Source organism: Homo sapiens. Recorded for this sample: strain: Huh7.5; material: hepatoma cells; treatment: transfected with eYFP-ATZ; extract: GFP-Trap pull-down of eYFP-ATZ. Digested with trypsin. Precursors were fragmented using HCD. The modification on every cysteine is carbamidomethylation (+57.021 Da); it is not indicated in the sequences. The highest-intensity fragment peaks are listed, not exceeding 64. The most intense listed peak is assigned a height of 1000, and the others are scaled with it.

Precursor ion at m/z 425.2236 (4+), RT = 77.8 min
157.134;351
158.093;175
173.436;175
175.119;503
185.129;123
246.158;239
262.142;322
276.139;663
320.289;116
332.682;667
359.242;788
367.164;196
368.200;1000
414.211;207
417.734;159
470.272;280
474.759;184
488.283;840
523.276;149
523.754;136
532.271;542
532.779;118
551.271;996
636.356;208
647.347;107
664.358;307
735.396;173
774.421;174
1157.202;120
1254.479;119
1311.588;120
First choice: RGEAHLAVNDFELAR (confidence 99%)
Theoretical neutral mass: 1696.8645 Da
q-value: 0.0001
Source protein: Peptidyl-prolyl cis-trans isomerase FKBP4 (FKBP4, Q02790)
Residues: 359-373
Organism: Homo sapiens
Measured neutral mass: 1696.865 Da
Stretches of unproven order: R1-A4
What each peak is: 157.134 = int. LA-CO | 158.093 = y(1)-NH3+ | 175.119 = y(1)+ | 185.129 = int. LA | 246.158 = y(2)+ | 276.139 = b(5)++ | 332.682 = b(6)++ | 359.242 = y(3)+ | 368.200 = b(7)++ | 414.211 = b(4)+ | 417.734 = b(8)++ | 470.272 = y(4)-H2O+ | 474.759 = b(9)++ | 488.283 = y(4)+ | 523.276 = a(5)+ | 523.754 = b(10)-NH3++ | 532.271 = b(10)++ | 551.271 = b(5)+ | 664.358 = b(6)+ | 735.396 = b(7)+